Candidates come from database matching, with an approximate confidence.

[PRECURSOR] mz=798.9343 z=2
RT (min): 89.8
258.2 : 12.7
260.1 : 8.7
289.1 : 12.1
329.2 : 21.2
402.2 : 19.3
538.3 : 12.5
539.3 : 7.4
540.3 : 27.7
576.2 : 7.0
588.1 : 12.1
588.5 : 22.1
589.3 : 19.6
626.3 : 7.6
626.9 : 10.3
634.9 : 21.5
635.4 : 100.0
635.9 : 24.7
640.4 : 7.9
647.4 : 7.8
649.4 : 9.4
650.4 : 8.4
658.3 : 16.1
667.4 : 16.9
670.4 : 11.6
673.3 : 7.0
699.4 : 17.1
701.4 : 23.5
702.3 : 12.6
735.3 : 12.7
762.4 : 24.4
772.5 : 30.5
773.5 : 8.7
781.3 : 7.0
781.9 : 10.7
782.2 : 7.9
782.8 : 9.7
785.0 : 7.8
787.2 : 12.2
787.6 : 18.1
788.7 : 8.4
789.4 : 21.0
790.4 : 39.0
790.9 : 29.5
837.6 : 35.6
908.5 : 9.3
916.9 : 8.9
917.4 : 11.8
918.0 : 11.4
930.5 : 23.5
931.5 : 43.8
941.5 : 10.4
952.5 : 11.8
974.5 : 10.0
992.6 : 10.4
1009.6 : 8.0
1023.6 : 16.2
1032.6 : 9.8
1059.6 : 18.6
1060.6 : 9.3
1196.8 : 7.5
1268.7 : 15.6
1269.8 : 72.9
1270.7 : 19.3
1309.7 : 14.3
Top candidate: SLGAPLQGTALGEIGGR
P(correct): 0.99
Elemental formula: C68H117N21O23; Monoisotopic mass: 1595.8631 Da; Mass error: -5.7 ppm; Share of listed intensity explained: 36%; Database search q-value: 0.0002; From protein: PH domain-containing protein (AB1Y20_012055, A0AB34IN20); Protein's organism: Prymnesium parvum; Measured neutral mass: 1595.854 Da; Order taken from the database: S1-G3, P5-Q7, G8-T9, G12-E13, G15-R17
Marked peaks:
ion	m/z
b(3)	258.2
y(3)	289.1
b(4)	329.2
y(4)	402.2
y(6)	588.5
y(13)++	635.4
b(7)-H2O	649.4
b(7)	667.4
y(14)++	670.4
y(7)	701.4
y(7) isotope	702.3
y(8)	772.5
y(8) isotope	773.5
parent-H2O++	790.4
y(10)	930.5
b(11)-NH3	992.6
b(11)	1009.6
y(13)	1268.7

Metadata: The sample was prepared from Prymnesium parvum. Recorded for this sample: strain: 12B1; material: lyophilized cell pellet; extract: tryptic peptides (urea/SDS lysate). The digest was prepared with trypsin. The instrument was Orbitrap Fusion, and the fragmentation method was CID. Fragment tolerance: 0.5 m/z.